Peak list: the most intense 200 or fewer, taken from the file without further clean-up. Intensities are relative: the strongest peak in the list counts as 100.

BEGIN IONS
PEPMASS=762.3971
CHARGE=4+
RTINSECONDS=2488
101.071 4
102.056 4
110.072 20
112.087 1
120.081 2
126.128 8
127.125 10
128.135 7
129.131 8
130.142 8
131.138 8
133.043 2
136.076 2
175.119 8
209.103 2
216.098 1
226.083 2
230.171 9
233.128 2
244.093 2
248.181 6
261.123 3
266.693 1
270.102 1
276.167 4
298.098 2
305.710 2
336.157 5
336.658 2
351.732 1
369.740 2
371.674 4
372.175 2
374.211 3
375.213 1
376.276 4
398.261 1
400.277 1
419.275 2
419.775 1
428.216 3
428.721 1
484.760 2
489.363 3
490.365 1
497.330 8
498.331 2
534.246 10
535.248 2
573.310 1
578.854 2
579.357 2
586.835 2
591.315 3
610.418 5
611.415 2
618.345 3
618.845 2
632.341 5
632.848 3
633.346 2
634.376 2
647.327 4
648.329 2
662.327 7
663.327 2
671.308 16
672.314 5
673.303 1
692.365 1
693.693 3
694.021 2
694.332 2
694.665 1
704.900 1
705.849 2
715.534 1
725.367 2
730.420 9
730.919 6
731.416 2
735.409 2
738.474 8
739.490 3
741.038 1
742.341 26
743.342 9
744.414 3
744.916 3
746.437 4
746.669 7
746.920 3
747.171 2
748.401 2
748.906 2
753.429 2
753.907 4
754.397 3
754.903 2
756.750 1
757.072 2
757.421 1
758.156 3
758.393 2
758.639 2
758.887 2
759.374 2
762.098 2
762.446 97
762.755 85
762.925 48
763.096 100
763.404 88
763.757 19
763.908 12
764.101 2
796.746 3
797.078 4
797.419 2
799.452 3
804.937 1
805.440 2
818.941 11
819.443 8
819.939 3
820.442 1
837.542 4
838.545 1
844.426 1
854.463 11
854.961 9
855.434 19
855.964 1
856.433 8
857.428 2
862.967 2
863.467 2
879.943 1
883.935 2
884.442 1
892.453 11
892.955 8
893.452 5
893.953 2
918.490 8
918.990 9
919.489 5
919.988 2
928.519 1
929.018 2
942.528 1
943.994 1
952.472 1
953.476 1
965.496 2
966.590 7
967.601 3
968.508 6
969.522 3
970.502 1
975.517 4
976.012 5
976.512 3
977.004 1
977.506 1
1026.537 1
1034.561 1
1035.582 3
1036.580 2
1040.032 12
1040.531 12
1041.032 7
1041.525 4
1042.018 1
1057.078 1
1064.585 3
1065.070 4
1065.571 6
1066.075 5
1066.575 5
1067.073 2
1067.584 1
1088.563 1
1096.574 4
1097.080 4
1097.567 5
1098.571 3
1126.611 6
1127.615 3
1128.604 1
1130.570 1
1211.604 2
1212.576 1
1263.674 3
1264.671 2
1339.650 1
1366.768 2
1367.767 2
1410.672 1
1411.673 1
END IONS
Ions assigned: 175.119 (y1 +R); 374.211 (y3 +QA); 534.246 (y4 +C[Carbamidomethyl]); 671.308 (y5 +H); 336.157 (y5 2+); 742.341 (y6 +A); 371.674 (y6 2+); 855.434 (y7 +I); 428.216 (y7 2+); 968.508 (y8 +L); 484.760 (y8 2+); 1097.567 (y9 +E); 1211.604 (y10 +N); 1339.650 (y11 +Q); 705.849 (y12 2+ +A); 892.453 (y15 2+ +PYL); 694.332 (y17 3+ +C[Carbamidomethyl]H); 398.261 (b2 +[TMT6plex]-PA); 497.330 (b3 +V); 610.418 (b4 +L); 738.474 (b5 +Q); 837.542 (b6 +V); 966.590 (b7 +E); 1126.611 (b8 +C[Carbamidomethyl]); 1263.674 (b9 +H); 632.341 (b9 2+); 818.941 (b12 2+ +PYL); 854.463 (b13 2+ +A); 918.490 (b14 2+ +Q); 975.517 (b15 2+ +N); 1040.032 (b16 2+ +E); 1096.574 (b17 2+ +L); 883.935 (y15-NH3 2+); 952.472 (y16-NH3 2+); 209.103 (AH internal); 216.098 (NE-CO internal); 226.083 (NE-H2O internal); 233.128 (PY-CO internal); 244.093 (NE internal); 261.123 (PY internal); 270.102 (C[Carbamidomethyl]H-CO internal); 298.098 (C[Carbamidomethyl]H internal); 101.071 (imm Q); 102.056 (imm E); 110.072 (imm H); 112.087 (imm R-NH3); 133.043 (imm C(cam)); 136.076 (imm Y); 230.171 (whole tag); 126.128 (reporter ion); 127.125 (reporter ion); 128.135 (reporter ion); 129.131 (reporter ion); 130.142 (reporter ion); 131.138 (reporter ion); 336.658 (y5 2+ 13C); 372.175 (y6 2+ 13C); 375.213 (y3 13C); 428.721 (y7 2+ 13C); 498.331 (b3 13C); 535.248 (y4 13C); 632.848 (b9 2+ 13C); 633.346 (b9 2+ 13C2); 672.314 (y5 13C); 694.665 (y17 3+ 13C); 743.342 (y6 13C); 819.443 (b12 2+ 13C); 819.939 (b12 2+ 13C2); 820.442 (b12 2+ 13C3); 838.545 (b6 13C); 854.961 (b13 2+ 13C); 856.433 (y7 13C); 884.442 (y15-NH3 2+ 13C); 892.955 (y15 2+ 13C); 893.452 (y15 2+ 13C2); 893.953 (y15 2+ 13C3); 918.990 (b14 2+ 13C); 919.489 (b14 2+ 13C2); 919.988 (b14 2+ 13C3); 967.601 (b7 13C); 976.012 (b15 2+ 13C); 976.512 (b15 2+ 13C2); 1040.531 (b16 2+ 13C); 1041.032 (b16 2+ 13C2); 1041.525 (b16 2+ 13C3); 1097.080 (b17 2+ 13C); 1098.571 (y9 13C); 1127.615 (b8 13C); 1264.671 (b9 13C)
Top hit: [TMT6plex]-PAVLQVEC[Carbamidomethyl]HPYLAQNELIAHC[Carbamidomethyl]QAR
Confidence: secure
Other possibilities: n/a
Mods: a TMT 6/10/11-plex tag on the N-terminus, carbamidomethylation on C8 and carbamidomethylation on C21
Monoisotopic mass: 3045.5480 Da
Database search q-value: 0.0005
Protein match: Aldo-keto reductase family 1 member A1 (Akr1a1, P51635)
Location: 180-203
Precursor neutral mass: 3045.559 Da
Stretches of unproven order: P1-A2, P10-L12, Q22-A23

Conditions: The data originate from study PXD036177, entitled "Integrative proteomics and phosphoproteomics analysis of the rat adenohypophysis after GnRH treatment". Source organism: Rattus norvegicus. Sample conditions: material: adenohypophysis; multiplexed conditions: negative control and GnRH (gonadorelin) treated. Protease: trypsin. Data were collected with HCD fragmentation on Q Exactive HF.